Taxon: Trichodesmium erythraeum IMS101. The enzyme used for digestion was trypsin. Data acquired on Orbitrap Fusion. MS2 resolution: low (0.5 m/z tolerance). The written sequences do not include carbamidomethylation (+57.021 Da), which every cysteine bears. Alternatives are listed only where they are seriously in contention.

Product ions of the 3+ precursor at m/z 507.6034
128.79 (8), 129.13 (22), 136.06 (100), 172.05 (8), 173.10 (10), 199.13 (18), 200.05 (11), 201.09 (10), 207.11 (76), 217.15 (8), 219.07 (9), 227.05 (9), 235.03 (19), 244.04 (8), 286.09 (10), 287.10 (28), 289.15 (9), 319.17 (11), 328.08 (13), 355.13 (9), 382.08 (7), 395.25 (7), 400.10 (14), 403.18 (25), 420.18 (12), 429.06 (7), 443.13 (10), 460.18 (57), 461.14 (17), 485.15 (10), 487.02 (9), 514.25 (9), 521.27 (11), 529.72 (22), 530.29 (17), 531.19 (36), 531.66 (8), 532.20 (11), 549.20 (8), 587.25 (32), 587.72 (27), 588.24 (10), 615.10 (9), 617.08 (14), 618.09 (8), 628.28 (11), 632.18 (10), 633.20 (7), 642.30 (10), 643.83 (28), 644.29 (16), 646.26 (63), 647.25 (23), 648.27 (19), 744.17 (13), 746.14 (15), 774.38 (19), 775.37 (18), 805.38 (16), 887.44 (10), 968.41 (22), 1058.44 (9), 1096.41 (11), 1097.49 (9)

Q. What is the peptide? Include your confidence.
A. AYIDGNLKPETTAK - 99%

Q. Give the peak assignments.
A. y_3 319.17; y_4 420.18; y_5 549.20; y_6 646.26; y_7 774.38; y_8 887.44; y_10 1058.44; y_10++ 529.72; y_11++ 587.25; b_2 235.03; b_9++ 487.02; y_1-H2O 129.13; y_4-NH3 403.18; y_5-H2O 531.19; y_6-H2O 628.28; b_2-H2O 217.15; b_8-H2O++ 429.06; a_2 207.11; Imm-Y 136.06; y_6 isotope 647.25

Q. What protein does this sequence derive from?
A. Calcium-binding protein (Tery_1354, Q116A7), residues 169 to 182.

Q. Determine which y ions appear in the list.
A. y3, y4, y5, y6, y7, y8, y10 and y11.

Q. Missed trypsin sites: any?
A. No site was missed.

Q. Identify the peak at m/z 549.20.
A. Assignment for m/z 549.20: y_5, i.e. the last 5 residues (ETTAK), charge 1+.